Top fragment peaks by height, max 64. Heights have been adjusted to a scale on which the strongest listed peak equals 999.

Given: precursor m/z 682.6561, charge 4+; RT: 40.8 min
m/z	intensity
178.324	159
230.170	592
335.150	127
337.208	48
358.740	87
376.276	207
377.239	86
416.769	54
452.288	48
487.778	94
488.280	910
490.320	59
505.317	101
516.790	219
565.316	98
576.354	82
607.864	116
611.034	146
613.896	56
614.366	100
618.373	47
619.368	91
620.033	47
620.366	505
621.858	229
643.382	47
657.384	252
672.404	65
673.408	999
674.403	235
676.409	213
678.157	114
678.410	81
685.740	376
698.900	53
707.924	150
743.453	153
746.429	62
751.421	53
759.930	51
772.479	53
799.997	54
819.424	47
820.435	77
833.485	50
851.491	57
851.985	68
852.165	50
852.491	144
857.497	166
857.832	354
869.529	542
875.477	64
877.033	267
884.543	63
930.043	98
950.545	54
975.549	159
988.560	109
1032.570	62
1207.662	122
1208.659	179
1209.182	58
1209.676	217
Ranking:
  [+229.1629]-K[+229.1629]EGSDGPLATSK[+229.1629]PVPAEK[+229.1629] (99%)
Modified residues: a TMT 6/10/11-plex tag on the N-terminus, a TMT 6/10/11-plex tag on K1, a TMT 6/10/11-plex tag on K12 and a TMT 6/10/11-plex tag on K18; Calculated mass: 2726.5990 Da; Intensity explained: 62%; Cleavages seen: 13 of 17; Protein match: Signal recognition particle receptor subunit alpha (SRPRA, P08240); Taxon: Homo sapiens; Measured neutral mass: 2726.595 Da; Stretches of unproven order: K1-E2, G3-D5, T10-S11
Fragment ions: intact tag at 230.17, y4²⁺ at 337.21, b2²⁺ at 358.74, y1 at 376.28, b5²⁺ at 488.28, y2 at 505.32, b6²⁺ at 516.79, b7²⁺ at 565.32, y3 at 576.35, y7²⁺ at 613.90, b12³⁺ at 620.37, b8²⁺ at 621.86, b9²⁺ at 657.38, y4 at 673.41, p-H2O⁴⁺ at 678.16, p-H2O⁴⁺ iso1 at 678.41, b14³⁺ at 685.74, b10-H2O²⁺ at 698.90, y10²⁺ at 743.45, b11²⁺ at 751.42, y5 at 772.48, y11²⁺ at 800.00, y6 at 869.53, y13²⁺ at 877.03, b12²⁺ at 930.04, b5 at 975.55, b6 at 1032.57

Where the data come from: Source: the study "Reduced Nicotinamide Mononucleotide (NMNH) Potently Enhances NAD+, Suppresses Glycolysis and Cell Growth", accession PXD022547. Derived from Homo sapiens. Sample conditions: material: cultured cells. Digestion: trypsin. Fragmentation was carried out by HCD, with Orbitrap Fusion Lumos as the instrument.